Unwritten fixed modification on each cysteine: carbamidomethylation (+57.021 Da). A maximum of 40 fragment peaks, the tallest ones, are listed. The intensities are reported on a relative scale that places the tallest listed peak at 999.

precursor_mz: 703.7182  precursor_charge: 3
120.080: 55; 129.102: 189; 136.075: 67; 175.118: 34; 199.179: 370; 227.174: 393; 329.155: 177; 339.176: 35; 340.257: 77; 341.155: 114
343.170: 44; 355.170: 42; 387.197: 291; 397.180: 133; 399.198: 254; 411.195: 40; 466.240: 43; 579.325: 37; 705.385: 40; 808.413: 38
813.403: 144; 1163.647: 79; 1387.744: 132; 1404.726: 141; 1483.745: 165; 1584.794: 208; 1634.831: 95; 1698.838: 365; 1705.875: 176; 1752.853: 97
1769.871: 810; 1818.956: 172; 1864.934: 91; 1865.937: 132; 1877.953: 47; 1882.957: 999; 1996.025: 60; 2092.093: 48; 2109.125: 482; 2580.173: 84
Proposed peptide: ILIANTGM(ox)DTDKIKIFGSR (confident, 99%)
Elemental formula: C92H157N25O29S
Monoisotopic mass: 2108.1300 Da
Precursor mass error: +1.3 ppm
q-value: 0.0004
Measured neutral mass: 2108.133 Da
Order taken from the database: G7-K14, F16-S18
Peaks accounted for: 120.080 = imm. F; 175.118 = y1; 199.179 = a2; 227.174 = b2; 340.257 = b3; 466.240 = y4; 579.325 = y5; 1483.745 = y13; 1584.794 = y14; 1634.831 = y15-CH4SO; 1698.838 = y15; 1705.875 = y16-CH4SO; 1752.853 = y16-NH3; 1769.871 = y16; 1818.956 = y17-CH4SO; 1864.934 = y17-H2O; 1865.937 = y17-NH3; 1882.957 = y17; 1996.025 = y18; 2109.125 = prec

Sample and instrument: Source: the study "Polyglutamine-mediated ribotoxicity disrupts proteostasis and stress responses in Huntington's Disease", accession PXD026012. The study covers Homo sapiens and Mus musculus. The protein sample was treated with trypsin for digestion. Fragments with a clear isotope pattern were recalculated as singly charged ions.